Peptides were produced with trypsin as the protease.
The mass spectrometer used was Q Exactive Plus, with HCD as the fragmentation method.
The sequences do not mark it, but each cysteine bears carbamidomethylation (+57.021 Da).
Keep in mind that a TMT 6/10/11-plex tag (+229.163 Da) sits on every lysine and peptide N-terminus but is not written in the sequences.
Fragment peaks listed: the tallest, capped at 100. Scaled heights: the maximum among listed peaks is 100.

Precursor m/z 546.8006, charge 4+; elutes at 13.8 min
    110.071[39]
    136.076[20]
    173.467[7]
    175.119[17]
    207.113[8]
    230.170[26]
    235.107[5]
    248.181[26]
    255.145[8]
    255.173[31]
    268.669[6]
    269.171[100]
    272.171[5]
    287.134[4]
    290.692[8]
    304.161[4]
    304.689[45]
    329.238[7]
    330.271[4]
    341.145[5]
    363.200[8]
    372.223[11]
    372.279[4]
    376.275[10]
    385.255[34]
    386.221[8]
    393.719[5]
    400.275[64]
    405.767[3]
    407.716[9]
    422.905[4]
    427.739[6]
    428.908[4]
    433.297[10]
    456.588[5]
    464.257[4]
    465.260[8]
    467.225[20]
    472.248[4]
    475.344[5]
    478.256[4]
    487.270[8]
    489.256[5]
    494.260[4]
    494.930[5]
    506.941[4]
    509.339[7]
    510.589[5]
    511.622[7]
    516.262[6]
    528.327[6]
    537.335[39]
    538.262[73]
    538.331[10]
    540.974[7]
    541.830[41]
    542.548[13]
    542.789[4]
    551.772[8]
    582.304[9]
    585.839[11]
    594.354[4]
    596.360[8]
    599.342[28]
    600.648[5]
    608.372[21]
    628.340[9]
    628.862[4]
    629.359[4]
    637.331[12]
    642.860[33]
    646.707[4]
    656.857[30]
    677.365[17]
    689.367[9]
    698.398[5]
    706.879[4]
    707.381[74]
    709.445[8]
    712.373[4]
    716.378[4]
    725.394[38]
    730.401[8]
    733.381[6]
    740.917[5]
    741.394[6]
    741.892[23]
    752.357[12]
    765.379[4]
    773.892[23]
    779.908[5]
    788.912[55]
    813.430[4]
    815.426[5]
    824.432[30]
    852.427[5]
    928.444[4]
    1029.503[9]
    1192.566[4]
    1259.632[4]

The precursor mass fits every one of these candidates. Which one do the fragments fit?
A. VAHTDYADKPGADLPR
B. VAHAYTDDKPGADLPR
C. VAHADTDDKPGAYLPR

VAHAYTDDKPGADLPR, choice B. b and y ions that find a matching peak: 19 for A, 24 for B and 12 for C.

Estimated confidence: 99%
Marked peaks: 269.171 -> b3^2+ | 707.381 -> y11^2+ | 400.275 -> b2 | 788.912 -> y12^2+ | 304.689 -> b4^2+ | 541.830 -> y8^2+ | 537.335 -> b3 | 110.071 -> immonium H | 725.394 -> y7 | 385.255 -> y3 | 824.432 -> y13^2+ | 656.857 -> y10^2+ | 599.342 -> y9^2+ | 230.170 -> whole tag | 608.372 -> b4 | 136.076 -> immonium Y | 175.119 -> y1 | 542.548 -> prec-17^4+ | 628.340 -> y6 | 689.367 -> int. TDDK | 207.113 -> int. AY-28 | 255.145 -> y2-17 | 386.221 -> b5^2+ | 363.200 -> y7^2+ | 487.270 -> b9^3+ | 730.401 -> b9^2+ | 551.772 -> b8^2+ | 329.238 -> b1 | 509.339 -> a3 | 427.739 -> b6-18^2+ | 600.648 -> b13^3+ | 815.426 -> y13-18^2+ | 235.107 -> int. AY | 779.908 -> y12-18^2+ | 341.145 -> int. PGAD | 272.171 -> y2 | 494.260 -> b7^2+ | 372.279 -> a2